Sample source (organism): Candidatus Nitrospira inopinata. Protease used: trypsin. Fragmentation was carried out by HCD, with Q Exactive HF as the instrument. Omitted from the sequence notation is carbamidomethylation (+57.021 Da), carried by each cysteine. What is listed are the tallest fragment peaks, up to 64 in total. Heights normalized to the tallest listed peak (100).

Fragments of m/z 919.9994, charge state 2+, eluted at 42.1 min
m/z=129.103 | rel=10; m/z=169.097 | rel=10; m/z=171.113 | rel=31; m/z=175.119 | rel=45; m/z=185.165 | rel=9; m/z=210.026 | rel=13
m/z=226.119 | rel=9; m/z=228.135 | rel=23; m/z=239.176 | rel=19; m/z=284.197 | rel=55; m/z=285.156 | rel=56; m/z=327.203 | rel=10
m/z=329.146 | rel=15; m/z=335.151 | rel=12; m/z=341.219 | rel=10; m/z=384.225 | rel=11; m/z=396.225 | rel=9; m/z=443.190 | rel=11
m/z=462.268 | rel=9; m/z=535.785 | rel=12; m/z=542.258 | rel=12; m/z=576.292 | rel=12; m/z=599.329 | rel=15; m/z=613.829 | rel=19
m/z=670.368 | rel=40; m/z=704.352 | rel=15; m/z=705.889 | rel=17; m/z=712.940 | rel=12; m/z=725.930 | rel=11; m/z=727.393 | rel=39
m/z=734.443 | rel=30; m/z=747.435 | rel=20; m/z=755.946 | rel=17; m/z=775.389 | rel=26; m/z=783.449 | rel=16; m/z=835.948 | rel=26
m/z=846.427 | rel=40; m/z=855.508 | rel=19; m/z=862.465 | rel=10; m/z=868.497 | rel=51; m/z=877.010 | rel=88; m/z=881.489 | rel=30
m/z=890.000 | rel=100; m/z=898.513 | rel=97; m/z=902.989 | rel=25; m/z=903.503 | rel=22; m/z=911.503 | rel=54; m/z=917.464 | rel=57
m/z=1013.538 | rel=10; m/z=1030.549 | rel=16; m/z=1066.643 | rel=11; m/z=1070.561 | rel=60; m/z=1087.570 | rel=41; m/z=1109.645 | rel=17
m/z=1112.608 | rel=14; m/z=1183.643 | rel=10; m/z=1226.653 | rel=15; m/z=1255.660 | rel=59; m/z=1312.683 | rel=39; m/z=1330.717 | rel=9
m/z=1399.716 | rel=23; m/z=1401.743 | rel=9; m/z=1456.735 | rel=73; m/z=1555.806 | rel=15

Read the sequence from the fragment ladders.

A neutral mass of 1837.984 Da follows from the precursor at m/z 919.9994 with charge 2+.

y-ion series, C-terminus onward, starting at 19.018 (water plus a proton):
y1 175.119: +156.101 = R
y2 335.151: +160.032 = C(+57.02)
y4 576.292: +241.141 = a mass that would fit L/I + Q
y5 704.352: +128.060 = Q
y6 775.389: +71.037 = A
y7 846.427: +71.038 = A
y8 917.464: +71.037 = A
y9 1030.549: +113.085 = L/I
y10 1087.570: +57.021 = G
y12 1255.660: +168.090 = a mass that would fit A + P
y13 1312.683: +57.023 = G
y14 1399.716: +87.033 = S
y15 1456.735: +57.019 = G
y16 1555.806: +99.071 = V
Subtracting the last y ion from MH+: 283.19 = unidentified residues

Stepping through the b ions from the N-terminus, beginning from a proton (1.007):
b2 171.113: +170.106 = a mass that would fit A + V, or G + L/I
b3 284.197: +113.084 = L/I

Together the steps give [170.106 Da]LVGSG[168.090 Da]GLAAAQ[241.141 Da]CR, with each open stretch written as its mass. Leu and Ile weigh the same, so both are written L.

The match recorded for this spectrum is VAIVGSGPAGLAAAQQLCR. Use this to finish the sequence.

170.106: VA, 170.106 by calculation
168.090: PA, 168.090 by calculation
241.141: QL, 241.143 by calculation
Total: 1837.983 Da calculated, 1837.984 Da from the precursor.

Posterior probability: 0.99
Annotation:
mz,ion
169.10,internal PA
171.11,b2
175.12,y1
226.12,internal GPA
284.20,b3
327.20,internal LAAA
335.15,y2
341.22,internal AIVG
576.29,y4
704.35,y5
775.39,y6
846.43,y7
917.46,y8
1030.55,y9
1087.57,y10
1255.66,y12
1312.68,y13
1399.72,y14
1456.74,y15
1555.81,y16